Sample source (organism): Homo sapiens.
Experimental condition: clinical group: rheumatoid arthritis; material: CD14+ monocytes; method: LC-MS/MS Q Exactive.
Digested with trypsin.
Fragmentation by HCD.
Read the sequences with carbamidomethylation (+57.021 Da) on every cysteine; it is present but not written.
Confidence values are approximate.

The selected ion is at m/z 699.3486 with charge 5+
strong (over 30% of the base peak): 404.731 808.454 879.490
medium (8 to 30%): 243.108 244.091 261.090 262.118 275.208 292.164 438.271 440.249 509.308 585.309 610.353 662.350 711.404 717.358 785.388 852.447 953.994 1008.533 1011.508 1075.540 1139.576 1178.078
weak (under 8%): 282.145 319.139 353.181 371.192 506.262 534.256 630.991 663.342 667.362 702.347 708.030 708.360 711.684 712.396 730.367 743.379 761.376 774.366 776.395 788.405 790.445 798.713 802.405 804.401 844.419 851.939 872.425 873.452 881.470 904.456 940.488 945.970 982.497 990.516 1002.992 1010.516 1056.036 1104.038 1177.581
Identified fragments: 275.21: y2 +KK, 438.27: y3 +Y, 509.31: y4 +A, 610.35: y5 +T, 711.40: y6 +T, 808.45: y7 +P, 404.73: y7^2+, 879.49: y8 +A, 440.25: y8^2+, 1008.53: y9 +E, 1139.58: y10 +M, 262.12: b3 +GFG, 319.14: b4 +G, 761.38: b14^2+, 904.46: b17^2+ +KSA, 953.99: b18^2+ +V, 982.50: b19^2+ +G, 1056.04: b20^2+ +F, 1177.58: b22^2+ +NE, 785.39: b22^3+, 790.45: y7-H2O, 990.52: y9-H2O, 243.11: GGQ internal, 244.09: NE internal, 261.09: EM internal, 292.16: YK internal, 371.19: APTT internal, 534.26: PTTAY internal, 662.35: PTTAYK internal, 1178.08: b22^2+ M+1
Potential peptides:
1. GFGGQYGIQKDRVDKSAVGFNEMEAPTTAYKK [firm, 99%]
Molecular formula: C154H238N42O49S | Calculated monoisotopic mass: 3491.7144 Da | Mass error: -2.2 ppm | Matched intensity: 67% | Bonds covered: 16 of 31 | Source protein: Hematopoietic lineage cell-specific protein (HCLS1, P14317)